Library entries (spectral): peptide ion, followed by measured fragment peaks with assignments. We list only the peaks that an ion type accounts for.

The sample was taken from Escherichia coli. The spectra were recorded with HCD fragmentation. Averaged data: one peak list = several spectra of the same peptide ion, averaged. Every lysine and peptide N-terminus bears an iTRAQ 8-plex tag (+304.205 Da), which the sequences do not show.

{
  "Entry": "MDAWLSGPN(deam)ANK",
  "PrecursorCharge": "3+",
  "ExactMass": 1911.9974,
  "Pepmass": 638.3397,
  "data": [[104.054, 15, "immonium M"], [159.092, 100, "immonium W"], [270.109, 9, "int GPN(deam)"], [284.125, 12, "int PN(deam)A"], [305.210, 34, "cleaved tag"], [424.743, 50, "y_5++"], [436.253, 19, "b_1"], [451.317, 73, "y_1"], [453.252, 7, "y_6++"], [548.337, 8, "y_2-NH3"], [551.280, 69, "b_2"], [565.361, 38, "y_2"], [594.320, 9, "a_3"], [622.318, 88, "b_3"], [636.398, 26, "y_3"], [734.401, 4, "y_4-NH3"], [751.426, 28, "y_4"], [780.403, 27, "a_4"], [808.397, 54, "b_4"], [848.480, 15, "y_5"], [905.503, 7, "y_6"], [921.479, 14, "b_5"], [990.498, 5, "b_6-H2O"], [992.531, 12, "y_7"], [1008.514, 6, "b_6"]]
}
Reliability: near certain, 99%